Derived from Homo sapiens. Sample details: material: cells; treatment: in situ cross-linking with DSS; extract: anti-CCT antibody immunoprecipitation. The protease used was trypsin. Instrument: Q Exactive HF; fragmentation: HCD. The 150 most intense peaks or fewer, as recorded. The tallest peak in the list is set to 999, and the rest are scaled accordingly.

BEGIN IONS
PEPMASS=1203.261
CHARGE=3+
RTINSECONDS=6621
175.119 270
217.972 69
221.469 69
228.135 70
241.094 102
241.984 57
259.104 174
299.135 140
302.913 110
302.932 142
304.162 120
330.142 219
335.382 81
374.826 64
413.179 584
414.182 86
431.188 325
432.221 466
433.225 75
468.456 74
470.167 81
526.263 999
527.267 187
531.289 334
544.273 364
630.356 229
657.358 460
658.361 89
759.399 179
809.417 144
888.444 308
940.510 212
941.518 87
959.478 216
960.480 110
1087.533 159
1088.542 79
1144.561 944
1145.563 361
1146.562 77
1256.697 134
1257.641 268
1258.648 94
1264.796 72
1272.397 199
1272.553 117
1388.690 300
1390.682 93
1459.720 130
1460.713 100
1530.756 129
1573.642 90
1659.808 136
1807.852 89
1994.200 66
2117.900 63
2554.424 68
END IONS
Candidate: [Carbamyl]-ASGATILSTLANLEGEETFEAAMLGQAEEVVQER
Match probability: 0.90
Elemental formula: C152H247N41O58S; Calculated monoisotopic mass: 3606.7359 Da; Share of listed intensity explained: 83%; Bonds covered: 21 of 33; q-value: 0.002; Protein: T-complex protein 1 subunit alpha (TCP1, P17987); Residues: 322-355; Species: Homo sapiens; Neutral mass: 3606.761 Da; Order not fixed by the main ion series: A1-G3, S8-L13, E14-F19
Ions assigned: 175.12 y1, 228.14 internal NL, 241.09 b3-H2O, 259.10 b3, 304.16 y2, 330.14 b4, 413.18 b5-H2O, 414.18 b5-H2O 13C, 431.19 b5, 432.22 y3, 433.23 y3 13C, 526.26 b6-H2O, 527.27 b6-H2O 13C, 531.29 y4, 544.27 b6, 630.36 y5, 657.36 b7, 658.36 b7 13C, 759.40 y6, 888.44 y7, 940.51 b10-H2O, 941.52 b10-H2O 13C, 959.48 y8, 960.48 y8 13C, 1087.53 y9, 1088.54 y9 13C, 1144.56 y10, 1145.56 y10 13C, 1146.56 y10 13C2, 1256.70 b13, 1257.64 y11, 1258.65 y11 13C, 1388.69 y12, 1459.72 y13, 1460.71 y13 13C, 1530.76 y14, 1659.81 y15